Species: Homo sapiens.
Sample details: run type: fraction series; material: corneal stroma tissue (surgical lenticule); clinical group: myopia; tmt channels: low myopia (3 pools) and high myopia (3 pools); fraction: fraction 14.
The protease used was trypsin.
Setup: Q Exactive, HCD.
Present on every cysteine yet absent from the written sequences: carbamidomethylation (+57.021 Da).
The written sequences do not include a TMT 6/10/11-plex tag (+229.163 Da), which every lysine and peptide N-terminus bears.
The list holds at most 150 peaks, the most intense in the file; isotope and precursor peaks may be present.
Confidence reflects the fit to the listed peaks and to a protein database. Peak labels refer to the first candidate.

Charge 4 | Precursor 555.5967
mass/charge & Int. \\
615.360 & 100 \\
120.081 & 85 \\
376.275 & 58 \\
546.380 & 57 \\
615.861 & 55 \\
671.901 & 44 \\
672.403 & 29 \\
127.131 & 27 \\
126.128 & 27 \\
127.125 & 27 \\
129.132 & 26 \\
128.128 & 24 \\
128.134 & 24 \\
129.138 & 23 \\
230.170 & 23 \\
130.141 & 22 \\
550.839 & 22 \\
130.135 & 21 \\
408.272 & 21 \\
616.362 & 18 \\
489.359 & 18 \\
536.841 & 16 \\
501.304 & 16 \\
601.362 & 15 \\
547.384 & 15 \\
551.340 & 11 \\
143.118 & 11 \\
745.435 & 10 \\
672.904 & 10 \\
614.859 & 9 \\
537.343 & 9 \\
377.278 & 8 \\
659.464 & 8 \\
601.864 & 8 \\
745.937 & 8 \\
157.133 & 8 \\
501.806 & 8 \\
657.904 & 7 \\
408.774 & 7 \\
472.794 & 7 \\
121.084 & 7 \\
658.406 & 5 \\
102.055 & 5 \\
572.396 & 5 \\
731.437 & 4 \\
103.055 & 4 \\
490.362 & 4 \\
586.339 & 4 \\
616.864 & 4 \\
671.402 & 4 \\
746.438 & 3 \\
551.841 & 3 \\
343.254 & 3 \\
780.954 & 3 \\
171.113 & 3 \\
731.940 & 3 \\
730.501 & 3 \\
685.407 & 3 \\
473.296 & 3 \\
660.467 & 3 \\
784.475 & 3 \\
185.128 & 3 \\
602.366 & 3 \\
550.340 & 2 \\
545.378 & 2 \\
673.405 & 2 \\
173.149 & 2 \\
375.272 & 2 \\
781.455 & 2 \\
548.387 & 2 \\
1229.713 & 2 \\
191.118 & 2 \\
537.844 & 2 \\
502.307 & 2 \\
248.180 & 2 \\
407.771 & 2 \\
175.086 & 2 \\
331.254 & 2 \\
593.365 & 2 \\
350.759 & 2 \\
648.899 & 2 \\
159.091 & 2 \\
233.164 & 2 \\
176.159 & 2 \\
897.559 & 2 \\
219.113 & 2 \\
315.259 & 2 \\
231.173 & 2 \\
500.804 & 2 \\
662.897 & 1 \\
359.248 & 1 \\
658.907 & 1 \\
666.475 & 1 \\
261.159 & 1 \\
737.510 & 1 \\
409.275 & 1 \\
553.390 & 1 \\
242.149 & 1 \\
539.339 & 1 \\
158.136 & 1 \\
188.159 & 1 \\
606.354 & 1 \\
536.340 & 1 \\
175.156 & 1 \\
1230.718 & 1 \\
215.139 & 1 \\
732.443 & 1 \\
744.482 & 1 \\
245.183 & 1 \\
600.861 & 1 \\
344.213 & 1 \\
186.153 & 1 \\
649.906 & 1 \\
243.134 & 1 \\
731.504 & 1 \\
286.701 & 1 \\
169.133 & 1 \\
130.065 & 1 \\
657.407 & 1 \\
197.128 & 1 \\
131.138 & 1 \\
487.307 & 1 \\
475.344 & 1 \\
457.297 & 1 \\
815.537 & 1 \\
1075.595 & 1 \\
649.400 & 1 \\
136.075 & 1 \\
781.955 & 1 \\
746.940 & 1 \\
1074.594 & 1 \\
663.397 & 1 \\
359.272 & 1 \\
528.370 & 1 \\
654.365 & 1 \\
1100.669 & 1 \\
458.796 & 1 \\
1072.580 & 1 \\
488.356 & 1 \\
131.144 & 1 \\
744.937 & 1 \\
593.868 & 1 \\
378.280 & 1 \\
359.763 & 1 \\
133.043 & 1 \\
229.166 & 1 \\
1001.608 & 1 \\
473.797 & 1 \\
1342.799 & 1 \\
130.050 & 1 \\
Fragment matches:
ion	m/z
y1	376.275
y2	489.359
y2^2+	245.183
y3	546.380
y4	659.464
y5	730.501
b1	343.254
b2^2+	350.759
b3	815.537
b3^2+	408.272
b4^2+	472.794
b5	1001.608
b5^2+	501.304
b6	1100.669
b6^2+	550.839
b7	1229.713
b7^2+	615.360
b8	1342.799
b8^2+	671.901
b9^2+	745.435
b10^2+	780.954
y1-17	359.248
y3-18	528.370
b7-18^2+	606.354
b8-18^2+	662.897
a1	315.259
int(IG-28)	143.118
int(AI-28)	157.133
int(IG)	171.113
int(AI)	185.128
int(FA-28)	191.118
int(EL-28)	215.139
int(FA)	219.113
int(LF-28)	233.164
int(AIG)	242.149
int(EL)	243.134
int(LF)	261.159
E immonium	102.055
F immonium	120.081
intact tag	230.170
reporter	126.128
reporter	127.125
reporter	127.131
reporter	128.128
reporter	128.134
reporter	129.132
reporter	129.138
reporter	130.135
reporter	130.141
reporter	131.138
reporter	131.144
F immonium isotope	121.084
int(AI-28) isotope	158.136
intact tag isotope	231.173
y1 isotope	377.278
y1 2nd isotope	378.280
b3^2+ isotope	408.774
b3^2+ 2nd isotope	409.275
b4^2+ isotope	473.296
b4^2+ 2nd isotope	473.797
y2 isotope	490.362
b5^2+ isotope	501.806
b5^2+ 2nd isotope	502.307
y3 isotope	547.384
y3 2nd isotope	548.387
b6^2+ isotope	551.340
b6^2+ 2nd isotope	551.841
b7^2+ isotope	615.861
b7^2+ 2nd isotope	616.362
b7^2+ 3rd isotope	616.864
y4 isotope	660.467
b8-18^2+ isotope	663.397
b8^2+ isotope	672.403
b8^2+ 2nd isotope	672.904
b8^2+ 3rd isotope	673.405
y5 isotope	731.504
b9^2+ isotope	745.937
b9^2+ 2nd isotope	746.438
b9^2+ 3rd isotope	746.940
b10^2+ isotope	781.455
b10^2+ 2nd isotope	781.955
b7 isotope	1230.718
ID: LKDEGVELFAIGIK
ID confidence: 99%
Other possibilities: none in contention
Chemical formula: C95[13C]12H178N19[15N]3O27
Theoretical neutral mass: 2218.3545 Da
Intensity explained: 85%
Bond coverage: 13 of 13
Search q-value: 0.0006
Source protein: Collagen alpha-1(XII) chain (COL12A1, Q99715)
Protein positions: 1323-1336
Observed mass: 2218.358 Da
Order not fixed by the main ion series: none